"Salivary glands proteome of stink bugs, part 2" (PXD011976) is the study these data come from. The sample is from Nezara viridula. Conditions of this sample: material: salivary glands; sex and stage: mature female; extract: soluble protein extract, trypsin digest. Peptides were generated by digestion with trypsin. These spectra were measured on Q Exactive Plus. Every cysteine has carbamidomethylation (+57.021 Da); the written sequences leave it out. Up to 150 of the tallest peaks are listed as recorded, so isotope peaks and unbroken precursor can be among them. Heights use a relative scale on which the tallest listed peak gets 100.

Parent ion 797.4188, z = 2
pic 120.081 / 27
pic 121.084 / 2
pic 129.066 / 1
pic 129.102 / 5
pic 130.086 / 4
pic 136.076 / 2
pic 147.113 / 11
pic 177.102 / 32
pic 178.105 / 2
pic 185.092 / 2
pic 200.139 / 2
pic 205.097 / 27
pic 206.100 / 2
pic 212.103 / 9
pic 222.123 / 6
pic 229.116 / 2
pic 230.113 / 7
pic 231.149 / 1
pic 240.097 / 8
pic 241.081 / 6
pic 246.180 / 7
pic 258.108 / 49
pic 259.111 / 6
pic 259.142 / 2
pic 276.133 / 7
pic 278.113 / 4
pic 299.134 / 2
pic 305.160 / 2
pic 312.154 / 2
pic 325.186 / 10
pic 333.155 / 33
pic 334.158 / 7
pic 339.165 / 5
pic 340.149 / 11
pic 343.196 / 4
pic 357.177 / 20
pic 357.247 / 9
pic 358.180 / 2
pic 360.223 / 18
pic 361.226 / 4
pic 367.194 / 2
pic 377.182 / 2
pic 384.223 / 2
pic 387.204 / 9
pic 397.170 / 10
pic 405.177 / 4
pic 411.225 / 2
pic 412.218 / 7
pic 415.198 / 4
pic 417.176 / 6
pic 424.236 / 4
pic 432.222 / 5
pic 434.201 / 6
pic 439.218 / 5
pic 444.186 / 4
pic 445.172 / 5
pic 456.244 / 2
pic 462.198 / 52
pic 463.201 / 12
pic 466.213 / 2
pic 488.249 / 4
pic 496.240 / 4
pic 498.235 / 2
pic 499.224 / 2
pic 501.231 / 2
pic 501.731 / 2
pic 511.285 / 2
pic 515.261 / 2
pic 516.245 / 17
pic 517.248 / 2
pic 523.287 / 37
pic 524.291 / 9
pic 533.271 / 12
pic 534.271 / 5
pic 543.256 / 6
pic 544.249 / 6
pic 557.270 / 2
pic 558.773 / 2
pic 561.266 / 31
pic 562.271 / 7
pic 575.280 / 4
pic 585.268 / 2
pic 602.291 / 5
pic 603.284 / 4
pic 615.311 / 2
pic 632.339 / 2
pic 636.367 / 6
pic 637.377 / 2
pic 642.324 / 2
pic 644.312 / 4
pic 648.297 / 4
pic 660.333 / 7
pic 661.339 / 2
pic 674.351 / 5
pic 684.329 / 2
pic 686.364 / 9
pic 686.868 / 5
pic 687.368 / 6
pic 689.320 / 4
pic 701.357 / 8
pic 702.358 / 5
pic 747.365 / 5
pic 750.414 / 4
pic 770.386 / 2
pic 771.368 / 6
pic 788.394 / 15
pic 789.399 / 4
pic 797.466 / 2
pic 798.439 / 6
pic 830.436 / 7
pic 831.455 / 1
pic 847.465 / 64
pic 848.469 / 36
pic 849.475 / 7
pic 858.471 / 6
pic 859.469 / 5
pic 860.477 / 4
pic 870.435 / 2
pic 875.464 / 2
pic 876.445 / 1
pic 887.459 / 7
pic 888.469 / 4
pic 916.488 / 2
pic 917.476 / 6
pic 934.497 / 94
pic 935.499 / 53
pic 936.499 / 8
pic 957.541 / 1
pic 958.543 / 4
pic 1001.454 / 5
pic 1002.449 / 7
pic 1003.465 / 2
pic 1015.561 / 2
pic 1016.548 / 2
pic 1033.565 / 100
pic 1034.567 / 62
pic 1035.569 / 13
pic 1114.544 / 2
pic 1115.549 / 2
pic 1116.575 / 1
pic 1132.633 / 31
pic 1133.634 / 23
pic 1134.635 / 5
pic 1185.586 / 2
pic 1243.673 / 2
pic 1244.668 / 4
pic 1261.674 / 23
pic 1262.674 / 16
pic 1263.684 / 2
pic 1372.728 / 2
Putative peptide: GFQEVVSPNIYNVK (99%)
PTMs: none
Monoisotopic mass: 1592.8199 Da
Precursor error: +2.0 ppm
Share of listed intensity explained: 81%
Bond coverage: 12 of 13
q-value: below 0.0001
Order taken from the database: G1-F2
Annotated peaks: immonium F (120.081); immonium F 13C (121.084); y1-H2O (129.102); y1-NH3 (130.086); immonium Y (136.076); y1 (147.113); a2 (177.102); a2 13C (178.105); int. SP (185.092); b2 (205.097); b2 13C (206.100); int. PN (212.103); int. EV (229.116); int. QE-CO (230.113); int. QE-H2O (240.097); y2 (246.180); int. QE (258.108); int. QE 13C (259.111); int. FQ (276.133); int. YN (278.113); int. SPN (299.134); a3 (305.160); int. PNI (325.186); b3 (333.155); b3 13C (334.158); int. QEV-H2O (339.165); y3-NH3 (343.196); int. QEV (357.177); int. QEV 13C (358.180); y3 (360.223); y3 13C (361.226); int. YNV (377.182); int. FQE (405.177); int. SPNI (412.218); y7++ (424.236); a4 (434.201); b4-H2O (444.186); b4-NH3 (445.172); int. QEVV (456.244); b4 (462.198); b4 13C (463.201); int. PNIY (488.249); y4 (523.287); y4 13C (524.291); a5 (533.271); a5 13C (534.271); b5-H2O (543.256); b5 (561.266); b5 13C (562.271); int. PNIYN (602.291); a6 (632.339); y5 (636.367); b6-H2O (642.324); b6 (660.333); b6 13C (661.339); y12-H2O++ (686.364); y12-H2O++ 13C (686.868); y12-H2O++ 13C2 (687.368); int. PNIYNV (701.357); int. PNIYNV 13C (702.358); b7 (747.365); y6 (750.414); y7-NH3 (830.436); y7 (847.465); y7 13C (848.469); y7 13C2 (849.475); y8-H2O (916.488); y8-NH3 (917.476); y8 (934.497); y8 13C (935.499); y8 13C2 (936.499); y9-H2O (1015.561); y9-NH3 (1016.548); y9 (1033.565); y9 13C (1034.567); y9 13C2 (1035.569); y10 (1132.633); y10 13C (1133.634); y10 13C2 (1134.635); y11-H2O (1243.673); y11 (1261.674); y11 13C (1262.674); y11 13C2 (1263.684)